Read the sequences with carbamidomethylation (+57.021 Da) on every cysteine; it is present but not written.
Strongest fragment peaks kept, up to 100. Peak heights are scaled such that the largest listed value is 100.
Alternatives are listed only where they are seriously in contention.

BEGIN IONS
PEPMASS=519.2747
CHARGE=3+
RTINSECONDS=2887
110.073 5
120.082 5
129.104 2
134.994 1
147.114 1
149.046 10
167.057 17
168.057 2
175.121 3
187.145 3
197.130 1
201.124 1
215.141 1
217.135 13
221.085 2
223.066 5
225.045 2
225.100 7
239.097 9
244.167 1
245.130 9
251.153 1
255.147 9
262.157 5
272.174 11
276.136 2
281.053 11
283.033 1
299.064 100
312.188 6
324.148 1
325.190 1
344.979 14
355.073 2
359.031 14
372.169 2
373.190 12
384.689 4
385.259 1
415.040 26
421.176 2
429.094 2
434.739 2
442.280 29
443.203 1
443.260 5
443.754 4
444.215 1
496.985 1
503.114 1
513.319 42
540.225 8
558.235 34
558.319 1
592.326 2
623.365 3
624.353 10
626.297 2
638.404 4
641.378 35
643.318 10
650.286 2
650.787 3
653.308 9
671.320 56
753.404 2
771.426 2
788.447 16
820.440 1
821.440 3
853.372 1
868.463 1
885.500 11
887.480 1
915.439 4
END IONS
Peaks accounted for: 175.121 is y1, 272.174 is y2, 385.259 is y3, 442.280 is y4, 513.319 is y5, 641.378 is y6, 788.447 is y7, 885.500 is y8, 225.100 is b2, 372.169 is b3, 443.203 is b4, 558.235 is b5, 671.320 is b6, 384.689 is b7++, 915.439 is b8, 255.147 is y2-NH3, 624.353 is y6-NH3, 771.426 is y7-NH3, 434.739 is y8-NH3++, 540.225 is b5-H2O, 653.308 is b6-H2O, 217.135 is int. PF-CO, 245.130 is int. PF, 276.136 is int. FQ, 373.190 is int. PFQ, 421.176 is int. SFAD, 110.073 is imm H, 120.082 is imm F
Interpretation: HSFADIPFQAGLPR
Certainty: very high, 99%
Molecular formula: C72H106N20O19 | Precursor error: +5.1 ppm | Matched intensity: 54% | Bond coverage: 12 of 13 | Protein match: Protein DBF4 homolog B (DBF4B, Q8NFT6) | Residues the ladder does not order: H1-S2

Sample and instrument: Species of origin: Homo sapiens. Fragmented using HCD.